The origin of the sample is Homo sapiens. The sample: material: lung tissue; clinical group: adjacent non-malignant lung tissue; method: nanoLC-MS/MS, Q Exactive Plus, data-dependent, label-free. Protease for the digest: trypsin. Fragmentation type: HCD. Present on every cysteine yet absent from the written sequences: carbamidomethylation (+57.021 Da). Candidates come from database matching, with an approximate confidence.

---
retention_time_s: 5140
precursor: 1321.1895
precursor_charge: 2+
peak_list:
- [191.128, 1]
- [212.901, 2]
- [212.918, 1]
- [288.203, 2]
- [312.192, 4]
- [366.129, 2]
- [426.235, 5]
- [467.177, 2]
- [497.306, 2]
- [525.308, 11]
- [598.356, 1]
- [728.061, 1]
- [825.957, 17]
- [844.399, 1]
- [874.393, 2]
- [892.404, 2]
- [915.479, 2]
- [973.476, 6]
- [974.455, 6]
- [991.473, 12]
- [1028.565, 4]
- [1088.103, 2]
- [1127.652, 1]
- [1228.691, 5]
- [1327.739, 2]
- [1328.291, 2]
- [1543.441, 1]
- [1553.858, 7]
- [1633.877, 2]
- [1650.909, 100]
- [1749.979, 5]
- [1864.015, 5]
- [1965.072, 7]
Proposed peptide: SN(deam)YTPITNVPPEVTVLTNSPVELR, very high
Modified residues: deamidation on N2
Formula: C117H189N29O40
Calculated mass: 2640.3647 Da
Precursor mass error: -0.1 ppm
Share of listed intensity explained: 85%
From protein: HLA class II histocompatibility antigen, DR alpha chain (HLA-DRA, P01903)
Protein positions: 102-125
Neutral mass: 2640.364 Da
Residues whose order the peaks leave open: S1-Y3, P5-I6, P11-V13, L16-E22, L23-R24
Peak assignments: 288.203 y(2), 1028.565 y(9), 1127.652 y(10), 1228.691 y(11), 1553.858 y(14), 1650.909 y(15), 825.957 y(15)^2, 1749.979 y(16), 1864.015 y(17), 1965.072 y(18), 1088.103 y(20)^2, 366.129 b(3), 467.177 b(4), 892.404 b(8), 991.473 b(9), 1633.877 y(15)-NH3, 874.393 b(8)-H2O, 974.455 b(9)-NH3, 312.192 internal-TPI, 426.235 internal-PITN